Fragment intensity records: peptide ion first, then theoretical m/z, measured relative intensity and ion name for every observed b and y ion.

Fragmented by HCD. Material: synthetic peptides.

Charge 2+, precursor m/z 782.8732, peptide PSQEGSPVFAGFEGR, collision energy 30
175.119 ... 139 = y1
185.092 ... 219 = b2
232.140 ... 131 = y2
313.151 ... 163 = b3
361.183 ... 42 = y3
442.193 ... 177 = b4
490.253 ... 71 = y9^2+
508.251 ... 58 = y4
565.273 ... 222 = y5
636.310 ... 265 = y6
783.378 ... 999 = y7
882.447 ... 91 = y8
979.500 ... 965 = y9
1066.532 ... 145 = y10
1123.553 ... 413 = y11
1252.596 ... 220 = y12
1380.654 ... 91 = y13
1467.686 ... 109 = y14

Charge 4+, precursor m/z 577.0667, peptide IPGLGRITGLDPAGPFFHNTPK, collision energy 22
147.113 ... 11 = y1
211.144 ... 218 = b2
244.166 ... 47 = y2
268.166 ... 26 = b3
298.661 ... 33 = y5^2+
372.195 ... 39 = y6^2+
381.250 ... 26 = b4
404.877 ... 45 = y11^3+
433.266 ... 23 = b9^2+
443.219 ... 21 = y12^3+
459.256 ... 34 = y4
489.808 ... 14 = b10^2+
494.256 ... 188 = y8^2+
522.767 ... 167 = y9^2+
547.322 ... 410 = b11^2+
571.298 ... 84 = y16^3+
595.848 ... 29 = b12^2+
596.315 ... 94 = y5
606.812 ... 615 = y11^2+
616.337 ... 27 = b18^3+
631.367 ... 56 = b13^2+
642.339 ... 110 = y18^3+
659.878 ... 146 = b14^2+
664.325 ... 40 = y12^2+
680.034 ... 40 = y19^3+
699.041 ... 702 = y20^3+
731.392 ... 999 = y21^3+
743.383 ... 67 = y6
781.938 ... 33 = b16^2+
890.452 ... 27 = y7
987.505 ... 26 = y8
1044.526 ... 15 = y9

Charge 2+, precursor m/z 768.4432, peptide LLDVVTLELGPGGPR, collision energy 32
175.119 ... 9 = y1
227.175 ... 171 = b2
272.172 ... 25 = y2
329.193 ... 41 = y3
342.202 ... 583 = b3
386.215 ... 7 = y4
441.271 ... 194 = b4
483.267 ... 243 = y5
540.289 ... 502 = y6
641.387 ... 43 = b6
653.373 ... 338 = y7
754.471 ... 15 = b7
782.416 ... 469 = y8
883.513 ... 25 = b8
895.500 ... 324 = y9
996.547 ... 999 = y10
1095.616 ... 610 = y11
1194.684 ... 100 = y12
1309.711 ... 277 = y13
1422.795 ... 9 = y14

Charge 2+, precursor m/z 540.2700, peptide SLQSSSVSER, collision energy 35
175.119 ... 186 = y1
201.123 ... 244 = b2
304.162 ... 33 = y2
329.182 ... 75 = b3
391.194 ... 289 = y3
440.212 ... 19 = y8^2+
490.262 ... 135 = y4
577.294 ... 244 = y5
664.326 ... 484 = y6
751.358 ... 999 = y7
879.417 ... 555 = y8

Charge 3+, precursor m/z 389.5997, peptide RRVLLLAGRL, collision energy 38
132.102 ... 170 = y1
157.108 ... 234 = b2^2+
206.643 ... 36 = b3^2+
263.185 ... 78 = b4^2+
319.727 ... 112 = b5^2+
345.224 ... 72 = y3
376.269 ... 159 = b6^2+
411.787 ... 95 = b7^2+
416.262 ... 999 = y4
440.298 ... 65 = b8^2+
525.362 ... 52 = b4
529.346 ... 539 = y5
642.430 ... 201 = y6
755.514 ... 43 = y7

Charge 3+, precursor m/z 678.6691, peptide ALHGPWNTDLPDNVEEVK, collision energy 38
147.113 ... 371 = y1
246.181 ... 293 = y2
322.187 ... 319 = b3
375.224 ... 47 = y3
379.209 ... 241 = b4
388.696 ... 41 = b7^2+
465.232 ... 308 = y8^2+
504.266 ... 278 = y4
603.335 ... 66 = y5
662.341 ... 288 = b6
717.378 ... 253 = y6
776.384 ... 240 = b7
832.405 ... 355 = y7
929.457 ... 999 = y8
992.458 ... 522 = b9
1042.542 ... 53 = y9
1105.542 ... 49 = b10

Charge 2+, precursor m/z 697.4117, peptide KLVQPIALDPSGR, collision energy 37
175.119 ... 67 = y1
242.186 ... 33 = b2
341.255 ... 54 = b3
416.225 ... 999 = y4
463.259 ... 12 = y9^2+
469.313 ... 17 = b4
531.252 ... 31 = y5
644.336 ... 17 = y6
715.373 ... 84 = y7
828.457 ... 58 = y8
925.510 ... 594 = y9
978.598 ... 26 = b9
1053.569 ... 97 = y10
1152.637 ... 104 = y11
1265.721 ... 45 = y12